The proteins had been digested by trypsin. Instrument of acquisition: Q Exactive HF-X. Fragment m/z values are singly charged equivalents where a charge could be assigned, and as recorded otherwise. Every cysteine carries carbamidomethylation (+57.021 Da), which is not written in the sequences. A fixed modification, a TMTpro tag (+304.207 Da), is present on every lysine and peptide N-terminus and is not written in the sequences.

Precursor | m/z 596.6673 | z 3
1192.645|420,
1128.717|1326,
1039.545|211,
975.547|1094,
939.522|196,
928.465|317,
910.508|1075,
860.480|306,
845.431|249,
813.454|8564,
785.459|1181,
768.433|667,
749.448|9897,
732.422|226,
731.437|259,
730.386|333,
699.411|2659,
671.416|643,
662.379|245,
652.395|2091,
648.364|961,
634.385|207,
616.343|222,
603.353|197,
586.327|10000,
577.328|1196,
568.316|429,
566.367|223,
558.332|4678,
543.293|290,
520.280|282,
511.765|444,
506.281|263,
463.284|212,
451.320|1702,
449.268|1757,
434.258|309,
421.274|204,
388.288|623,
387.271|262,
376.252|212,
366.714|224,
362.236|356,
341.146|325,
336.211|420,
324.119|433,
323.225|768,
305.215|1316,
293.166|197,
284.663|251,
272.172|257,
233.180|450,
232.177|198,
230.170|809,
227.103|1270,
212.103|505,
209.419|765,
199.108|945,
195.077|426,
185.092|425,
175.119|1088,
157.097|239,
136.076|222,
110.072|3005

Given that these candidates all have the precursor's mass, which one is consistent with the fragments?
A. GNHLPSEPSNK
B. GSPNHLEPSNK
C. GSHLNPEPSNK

GSHLNPEPSNK (C). Matched b and y ions stand at 7 for A, 8 for B and 12 for C.

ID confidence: firm
Fragment ions:
110.07: imm H
157.10: int. PS-CO
185.09: int. PS
199.11: int. PE-CO
212.10: int. NP
227.10: int. PE
284.66: b3-H2O²⁺
305.22: cleaved tag
341.15: int. NPE
362.24: b1
366.71: y4-NH3²⁺
421.27: a2
449.27: b2
451.32: y1
511.77: b7-NH3²⁺
520.28: b7²⁺
558.33: a3
568.32: b3-H2O
586.33: b3
634.39: y3-H2O
652.40: y3
671.42: a4
699.41: b4
731.44: y4-H2O
732.42: y4-NH3
749.45: y4
785.46: a5
813.45: b5
860.48: y5-H2O
910.51: b6
975.55: y6
1039.55: b7